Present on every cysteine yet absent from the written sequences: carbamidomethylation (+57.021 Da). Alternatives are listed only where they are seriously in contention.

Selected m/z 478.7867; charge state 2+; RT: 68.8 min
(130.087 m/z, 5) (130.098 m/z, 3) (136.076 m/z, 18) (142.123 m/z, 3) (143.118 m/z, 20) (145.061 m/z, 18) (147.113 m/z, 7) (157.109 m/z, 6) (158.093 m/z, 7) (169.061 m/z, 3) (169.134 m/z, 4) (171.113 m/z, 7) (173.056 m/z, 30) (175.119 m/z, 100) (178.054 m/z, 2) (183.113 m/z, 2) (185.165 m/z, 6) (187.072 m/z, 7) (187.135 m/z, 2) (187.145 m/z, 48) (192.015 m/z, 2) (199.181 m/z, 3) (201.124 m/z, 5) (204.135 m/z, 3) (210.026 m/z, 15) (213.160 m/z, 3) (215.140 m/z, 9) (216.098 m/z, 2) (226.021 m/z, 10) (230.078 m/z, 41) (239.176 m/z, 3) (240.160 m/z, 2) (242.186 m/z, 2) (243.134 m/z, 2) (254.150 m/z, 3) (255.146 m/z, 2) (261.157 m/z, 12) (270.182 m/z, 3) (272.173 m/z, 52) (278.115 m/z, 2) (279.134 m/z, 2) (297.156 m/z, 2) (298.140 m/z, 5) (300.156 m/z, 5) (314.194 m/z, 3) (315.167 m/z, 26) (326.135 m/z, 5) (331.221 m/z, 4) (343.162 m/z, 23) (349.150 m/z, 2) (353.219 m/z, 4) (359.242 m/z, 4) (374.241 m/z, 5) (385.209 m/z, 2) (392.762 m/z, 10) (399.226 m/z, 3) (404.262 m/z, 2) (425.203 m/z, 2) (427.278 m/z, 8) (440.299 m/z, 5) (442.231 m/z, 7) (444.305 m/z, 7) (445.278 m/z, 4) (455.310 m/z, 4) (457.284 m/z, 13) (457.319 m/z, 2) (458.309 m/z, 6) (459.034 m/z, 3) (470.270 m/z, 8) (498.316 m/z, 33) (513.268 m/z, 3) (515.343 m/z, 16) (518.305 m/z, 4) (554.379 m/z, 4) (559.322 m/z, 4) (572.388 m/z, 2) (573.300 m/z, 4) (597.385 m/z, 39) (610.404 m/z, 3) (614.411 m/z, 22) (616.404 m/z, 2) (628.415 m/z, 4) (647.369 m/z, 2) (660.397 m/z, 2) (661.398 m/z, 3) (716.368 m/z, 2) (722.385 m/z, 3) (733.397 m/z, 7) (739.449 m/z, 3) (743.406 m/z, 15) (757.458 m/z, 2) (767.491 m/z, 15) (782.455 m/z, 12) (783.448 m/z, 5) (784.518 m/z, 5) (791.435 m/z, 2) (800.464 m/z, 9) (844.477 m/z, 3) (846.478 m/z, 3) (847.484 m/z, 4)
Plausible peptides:
1. (+43.01)-EGIVALRR	high
Modified residues: carbamylation on the N-terminus
Calculated mass: 955.5563 Da
Error: +2.6 ppm
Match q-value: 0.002
Protein match: T-complex protein 1 subunit zeta (CCT6A, P40227)
Organism: Homo sapiens
Identified fragments:
mz,ion
143.118,int. GI-28
145.061,a1
157.109,y1-18
158.093,y1-17
171.113,int. GI
173.056,b1
175.119,y1
185.165,int. IV-28
213.160,int. IV
230.078,b2
270.182,int. GIV
314.194,y2-17
315.167,a3
331.221,y2
343.162,b3
392.762,y7^2
427.278,y3-17
440.299,int. VALR
442.231,b4
444.305,y3
470.270,p-17^2
498.316,y4-17
513.268,b5
515.343,y4
597.385,y5-17
614.411,y5
767.491,y7-17
782.455,b7
784.518,y7

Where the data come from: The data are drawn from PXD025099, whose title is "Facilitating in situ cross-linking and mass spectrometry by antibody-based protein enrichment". Biological source: Homo sapiens. The proteins had been digested by trypsin. These are HCD spectra acquired on Q Exactive HF.